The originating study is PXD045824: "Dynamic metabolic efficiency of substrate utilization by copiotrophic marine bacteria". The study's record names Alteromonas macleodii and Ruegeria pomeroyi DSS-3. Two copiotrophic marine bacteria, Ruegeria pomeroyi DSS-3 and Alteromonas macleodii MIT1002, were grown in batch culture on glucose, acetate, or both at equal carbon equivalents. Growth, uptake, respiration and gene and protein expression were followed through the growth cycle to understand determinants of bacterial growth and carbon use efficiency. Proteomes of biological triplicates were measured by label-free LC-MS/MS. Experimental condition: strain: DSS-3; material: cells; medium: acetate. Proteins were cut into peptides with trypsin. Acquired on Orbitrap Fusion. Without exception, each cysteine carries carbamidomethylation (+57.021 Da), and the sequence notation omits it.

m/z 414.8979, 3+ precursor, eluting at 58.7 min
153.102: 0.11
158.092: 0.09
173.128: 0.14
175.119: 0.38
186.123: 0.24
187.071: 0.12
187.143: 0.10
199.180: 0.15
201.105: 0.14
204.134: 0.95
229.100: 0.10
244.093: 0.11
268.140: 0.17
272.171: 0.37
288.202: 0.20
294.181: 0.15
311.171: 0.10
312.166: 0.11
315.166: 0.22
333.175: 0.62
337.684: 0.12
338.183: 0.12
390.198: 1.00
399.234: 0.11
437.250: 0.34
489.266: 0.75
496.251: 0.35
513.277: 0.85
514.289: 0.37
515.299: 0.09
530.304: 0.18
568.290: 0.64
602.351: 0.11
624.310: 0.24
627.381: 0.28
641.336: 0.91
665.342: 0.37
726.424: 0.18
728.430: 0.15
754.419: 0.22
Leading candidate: QRLDQLVGEGK (confident)
Modified residues: none; Molecular formula: C52H91N17O18; Backbone bonds with an ion: 6 of 10; Protein match: UvrABC system protein B (uvrB, Q5LVZ9); Location: 296-306; Species: Ruegeria pomeroyi; Observed mass: 1241.672 Da
Annotation:
390.20	y4
204.13	y2
641.34	b5
513.28	b4
489.27	y5
333.18	y3
496.25	b4-NH3
186.12	y2-H2O
624.31	b5-NH3
754.42	b6
315.17	y3-H2O
726.42	a6
268.14	b2-NH3
187.07	int GE
602.35	y6
244.09	int DQ
312.17	b5-H2O++